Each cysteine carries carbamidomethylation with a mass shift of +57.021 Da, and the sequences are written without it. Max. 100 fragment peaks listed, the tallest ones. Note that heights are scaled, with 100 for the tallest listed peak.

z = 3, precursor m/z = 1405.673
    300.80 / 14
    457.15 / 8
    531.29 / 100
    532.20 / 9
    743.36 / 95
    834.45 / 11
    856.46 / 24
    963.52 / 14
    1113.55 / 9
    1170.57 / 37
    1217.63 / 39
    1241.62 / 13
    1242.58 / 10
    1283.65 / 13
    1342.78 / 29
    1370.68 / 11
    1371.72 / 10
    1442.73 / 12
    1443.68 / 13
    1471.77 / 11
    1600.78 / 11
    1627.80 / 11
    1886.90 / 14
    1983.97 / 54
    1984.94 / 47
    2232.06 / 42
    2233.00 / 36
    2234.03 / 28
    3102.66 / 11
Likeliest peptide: TVAQVHPTPGTQPQGQEESCVPASQETSLGQEIPDPASTR
Match probability: 0.90
Chemical formula: C175H280N52O67S
Calculated mass: 4213.9822 Da
Backbone bonds with an ion: 14 of 39
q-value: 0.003
From protein: A-kinase anchor protein 1, mitochondrial (Akap1, O88884)
Species: Rattus norvegicus
Measured neutral mass: 4213.997 Da
Ions assigned: y5 = 531.29, y7 = 743.36, b8 = 834.45, y8 = 856.46, y10 = 1113.55, y11 = 1170.57, b12 = 1217.63, y12 = 1283.65, y13 = 1370.68, b14 = 1442.73, y15 = 1600.78, b16 = 1627.80, y18 = 1886.90, y19 = 1983.97, b21 = 2232.06

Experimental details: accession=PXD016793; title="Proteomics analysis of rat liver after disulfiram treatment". Material from Rattus norvegicus was analysed. Conditions of this sample: strain: Sprague-Dawley; material: liver; treatment: disulfiram; dose: 100 mg/kg body weight; medium: standard diet; time: 12 weeks. The peptides come from proteins digested with trypsin. MS2 spectra: HCD, acquired on Q Exactive.